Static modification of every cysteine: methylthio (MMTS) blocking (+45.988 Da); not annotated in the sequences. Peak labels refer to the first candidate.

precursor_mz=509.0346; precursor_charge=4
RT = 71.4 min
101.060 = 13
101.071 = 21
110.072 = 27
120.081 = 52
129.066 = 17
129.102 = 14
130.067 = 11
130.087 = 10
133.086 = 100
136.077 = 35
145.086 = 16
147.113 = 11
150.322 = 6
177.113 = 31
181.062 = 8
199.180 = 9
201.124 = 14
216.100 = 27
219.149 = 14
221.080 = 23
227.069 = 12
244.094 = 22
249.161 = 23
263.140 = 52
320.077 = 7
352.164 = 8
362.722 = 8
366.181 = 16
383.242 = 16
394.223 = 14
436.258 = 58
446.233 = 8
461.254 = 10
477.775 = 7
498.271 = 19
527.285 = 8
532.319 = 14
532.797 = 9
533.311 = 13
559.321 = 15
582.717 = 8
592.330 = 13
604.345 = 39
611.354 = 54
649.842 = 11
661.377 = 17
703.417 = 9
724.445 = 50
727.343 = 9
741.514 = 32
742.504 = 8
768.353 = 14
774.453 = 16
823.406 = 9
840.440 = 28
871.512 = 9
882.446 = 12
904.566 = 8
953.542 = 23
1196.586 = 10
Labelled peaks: 147.113: y1, 383.242: y3, 498.271: y4, 611.354: y5, 724.445: y6, 362.722: y6++, 436.258: y11+++, 216.100: b2, 727.343: b7, 840.440: b8, 129.102: y1-H2O, 130.087: y1-NH3, 823.406: b8-NH3, 352.164: internal-DHV, 366.181: internal-IDH, 101.071: Imm-Q, 110.072: Imm-H, 120.081: Imm-F
First choice: TNVAHFGLIQDIIIDHVK, 0.99
PTMs: none; Formula: C93H149N25O26; Theoretical neutral mass: 2032.1106 Da; Precursor error: -0.6 ppm; Explained intensity: 37%

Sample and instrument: The material is from Saccharomyces cerevisiae. Experimental condition: material: mitochondria; method: Orbitrap Exploris 480, DDA positive mode. enzyme=trypsin.